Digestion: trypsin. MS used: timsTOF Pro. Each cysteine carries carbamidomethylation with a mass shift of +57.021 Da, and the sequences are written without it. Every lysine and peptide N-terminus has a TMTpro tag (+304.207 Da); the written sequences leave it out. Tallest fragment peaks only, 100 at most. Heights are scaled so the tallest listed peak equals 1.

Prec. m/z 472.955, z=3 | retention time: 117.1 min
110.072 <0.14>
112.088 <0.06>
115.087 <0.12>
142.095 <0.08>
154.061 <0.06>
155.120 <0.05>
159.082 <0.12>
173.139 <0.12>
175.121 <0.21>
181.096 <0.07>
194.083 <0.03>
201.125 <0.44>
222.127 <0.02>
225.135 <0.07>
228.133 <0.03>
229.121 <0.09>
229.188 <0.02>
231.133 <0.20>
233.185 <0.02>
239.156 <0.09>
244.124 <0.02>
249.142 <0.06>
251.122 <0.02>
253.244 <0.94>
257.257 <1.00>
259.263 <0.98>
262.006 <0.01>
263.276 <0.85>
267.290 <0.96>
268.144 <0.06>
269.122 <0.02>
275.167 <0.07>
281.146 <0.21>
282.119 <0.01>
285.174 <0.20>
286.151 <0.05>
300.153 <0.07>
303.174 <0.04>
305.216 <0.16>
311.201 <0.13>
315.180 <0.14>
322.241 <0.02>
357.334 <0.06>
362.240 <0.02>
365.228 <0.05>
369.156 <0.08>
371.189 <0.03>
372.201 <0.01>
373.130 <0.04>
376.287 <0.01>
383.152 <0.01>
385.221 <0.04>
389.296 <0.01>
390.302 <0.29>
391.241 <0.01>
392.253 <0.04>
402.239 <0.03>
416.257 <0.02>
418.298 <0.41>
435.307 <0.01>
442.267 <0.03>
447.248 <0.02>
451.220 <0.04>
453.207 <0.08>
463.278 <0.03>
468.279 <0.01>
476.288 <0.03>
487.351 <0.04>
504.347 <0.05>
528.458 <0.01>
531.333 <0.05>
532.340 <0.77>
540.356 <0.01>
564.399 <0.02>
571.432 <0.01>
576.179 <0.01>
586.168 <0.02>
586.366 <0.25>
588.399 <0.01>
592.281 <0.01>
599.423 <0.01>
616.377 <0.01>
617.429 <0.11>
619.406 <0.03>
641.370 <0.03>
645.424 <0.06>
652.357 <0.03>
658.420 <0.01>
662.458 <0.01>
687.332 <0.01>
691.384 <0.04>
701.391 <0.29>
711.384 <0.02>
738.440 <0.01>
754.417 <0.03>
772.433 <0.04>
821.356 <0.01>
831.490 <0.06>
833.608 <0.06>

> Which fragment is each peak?
175.121: y1, 303.174: y2, 402.239: y3, 586.366: y5, 701.391: y6, 772.433: y7, 418.298: b1, 532.340: b2, 645.424: b3, 831.490: b5, 286.151: y2-NH3, 385.221: y3-NH3, 285.174: y5-NH3++, 754.417: y7-H2O, 390.302: a1, 504.347: a2, 617.429: a3, 300.153: internal-IAD, 371.189: internal-ADLA, 112.088: immonium R-NH3, 305.216: cleaved tag

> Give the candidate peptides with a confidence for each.
INIADLAVQR
Chance of being right: 0.99
Other candidates: none

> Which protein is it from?
Contactin associated protein-like 1 (A0A8C2N713), residues 341 to 350; number of other genes with the same peptide: 2.

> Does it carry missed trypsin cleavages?
No missed cleavages.

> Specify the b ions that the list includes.
b1, b2, b3 and b5.